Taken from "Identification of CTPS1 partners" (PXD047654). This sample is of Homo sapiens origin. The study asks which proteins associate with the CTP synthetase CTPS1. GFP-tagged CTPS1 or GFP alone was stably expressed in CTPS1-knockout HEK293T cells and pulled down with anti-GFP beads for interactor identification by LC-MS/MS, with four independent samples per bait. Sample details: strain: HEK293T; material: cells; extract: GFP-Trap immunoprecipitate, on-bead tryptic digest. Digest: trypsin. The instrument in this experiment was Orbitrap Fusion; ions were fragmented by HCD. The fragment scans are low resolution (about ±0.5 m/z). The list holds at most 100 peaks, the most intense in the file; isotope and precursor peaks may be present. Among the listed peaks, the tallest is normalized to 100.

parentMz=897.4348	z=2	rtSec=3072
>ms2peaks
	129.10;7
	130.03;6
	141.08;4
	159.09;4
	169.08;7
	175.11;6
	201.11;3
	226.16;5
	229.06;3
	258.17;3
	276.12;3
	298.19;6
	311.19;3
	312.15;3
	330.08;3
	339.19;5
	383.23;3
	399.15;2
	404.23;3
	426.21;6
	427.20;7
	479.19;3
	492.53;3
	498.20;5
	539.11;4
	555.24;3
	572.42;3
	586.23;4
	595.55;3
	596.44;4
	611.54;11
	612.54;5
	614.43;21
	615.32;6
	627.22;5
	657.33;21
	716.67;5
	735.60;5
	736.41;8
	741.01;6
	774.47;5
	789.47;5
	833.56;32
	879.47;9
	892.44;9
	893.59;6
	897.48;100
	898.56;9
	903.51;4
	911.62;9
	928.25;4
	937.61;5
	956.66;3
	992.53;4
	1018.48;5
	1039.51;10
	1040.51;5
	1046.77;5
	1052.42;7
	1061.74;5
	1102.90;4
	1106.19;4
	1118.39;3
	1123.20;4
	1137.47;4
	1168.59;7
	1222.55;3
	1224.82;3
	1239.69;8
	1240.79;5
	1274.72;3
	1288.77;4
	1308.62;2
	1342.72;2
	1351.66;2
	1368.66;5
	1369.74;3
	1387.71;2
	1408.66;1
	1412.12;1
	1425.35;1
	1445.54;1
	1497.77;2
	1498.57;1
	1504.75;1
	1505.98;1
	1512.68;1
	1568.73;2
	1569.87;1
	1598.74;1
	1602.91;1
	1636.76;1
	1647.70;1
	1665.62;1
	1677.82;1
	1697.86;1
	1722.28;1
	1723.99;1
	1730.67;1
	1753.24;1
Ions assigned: 276.12 -> y2 +EK, 404.23 -> y3 +K, 614.43 -> y5 +PL, 892.44 -> y7 +YD, 1039.51 -> y8 +F, 1168.59 -> y9 +E, 1239.69 -> y10 +A, 1368.66 -> y11 +E, 1497.77 -> y12 +E, 1568.73 -> y13 +A, 833.56 -> y14^2 +P, 129.10 -> b2 +GA, 226.16 -> b3 +P, 426.21 -> b5 +AE, 555.24 -> b6 +E, 258.17 -> y2-H2O, 596.44 -> y5-H2O, 611.54 -> y10-H2O^2, 1351.66 -> y11-NH3, 615.32 -> y5 13C, 893.59 -> y7 13C, 1040.51 -> y8 13C, 1240.79 -> y10 13C, 1369.74 -> y11 13C, 1569.87 -> y13 13C
Likeliest peptide: GAPAEEAEFYDPLKEK [confident]
Modified residues: none; Chemical formula: C81H120N18O28; Calculated monoisotopic mass: 1792.8519 Da; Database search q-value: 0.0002; Protein match: Kelch-like protein 23 (KLHL23, Q8NBE8); Position in protein: 380-395; Organism: Homo sapiens